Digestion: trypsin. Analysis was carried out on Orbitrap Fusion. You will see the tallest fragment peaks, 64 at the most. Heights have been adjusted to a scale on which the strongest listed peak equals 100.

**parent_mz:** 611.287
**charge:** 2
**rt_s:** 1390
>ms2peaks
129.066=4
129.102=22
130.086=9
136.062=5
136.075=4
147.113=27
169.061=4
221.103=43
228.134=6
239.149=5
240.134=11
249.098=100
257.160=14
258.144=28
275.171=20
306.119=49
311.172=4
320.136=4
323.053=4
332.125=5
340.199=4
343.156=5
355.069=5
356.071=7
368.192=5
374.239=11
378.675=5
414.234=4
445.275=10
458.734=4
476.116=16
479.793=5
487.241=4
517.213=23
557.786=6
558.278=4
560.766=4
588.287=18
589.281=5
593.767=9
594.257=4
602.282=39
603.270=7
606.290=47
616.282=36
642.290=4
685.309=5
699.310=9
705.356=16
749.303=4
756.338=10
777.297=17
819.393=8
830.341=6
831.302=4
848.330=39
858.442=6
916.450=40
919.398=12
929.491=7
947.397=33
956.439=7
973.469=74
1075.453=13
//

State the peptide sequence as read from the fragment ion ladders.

The precursor m/z of 611.287 at charge 2+ translates to a neutral mass of 1220.559 Da.

y ladder, starting at 19.018 for water plus a proton, read from the C-terminus:
y1 147.113: +128.095 = K
y2 275.171: +128.058 = Q
y3 374.239: +99.068 = V
y4 445.275: +71.036 = A
y5 606.290: +161.015 = C(+58.01)
y6 705.356: +99.066 = V
y7 819.393: +114.037 = N
y8 916.450: +97.057 = P
y9 973.469: +57.019 = G
Remaining mass between the last y ion and MH+: 248.10 = a gap, perhaps F + T, or M(+15.99) + T

Reading from the N-terminal end, the b series starts at a proton (1.007):
b2 249.098: +248.091 = a gap, perhaps M(+15.99) + T
b3 306.119: +57.021 = G
b5 517.213: +211.094 = a gap, perhaps N + P
b6 616.282: +99.069 = V
b7 777.297: +161.015 = C(+58.01)
b8 848.330: +71.033 = A
b9 947.397: +99.067 = V
b10 1075.453: +128.056 = Q
Spacing between the final b ion and MH+ minus water: 128.10 = K

That gives [gap 248.091]GPNVC(cm)AVQK; these steps do not settle the rest.

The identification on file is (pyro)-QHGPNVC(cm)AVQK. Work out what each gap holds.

248.091 = (pyro)-QH (calculated 248.091)
Total: 1220.561 Da calculated, 1220.559 Da from the precursor.

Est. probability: 99%
Identified fragments: 129.102 is y1-18, 130.086 is y1-17, 147.113 is y1, 221.103 is a2, 228.134 is int VQ, 249.098 is b2, 257.160 is y2-18, 258.144 is y2-17, 275.171 is y2, 306.119 is b3, 311.172 is int PNV, 332.125 is int VC(cm)A, 368.192 is int GPNV, 374.239 is y3, 445.275 is y4, 458.734 is y8^2+, 487.241 is y9^2+, 517.213 is b5, 588.287 is a6, 602.282 is precursor-18^2+, 606.290 is y5, 616.282 is b6, 642.290 is int PNVC(cm)AV, 705.356 is y6, 749.303 is a7, 777.297 is b7, 819.393 is y7, 831.302 is b8-17, 848.330 is b8, 916.450 is y8, 947.397 is b9, 956.439 is y9-17, 973.469 is y9, 1075.453 is b10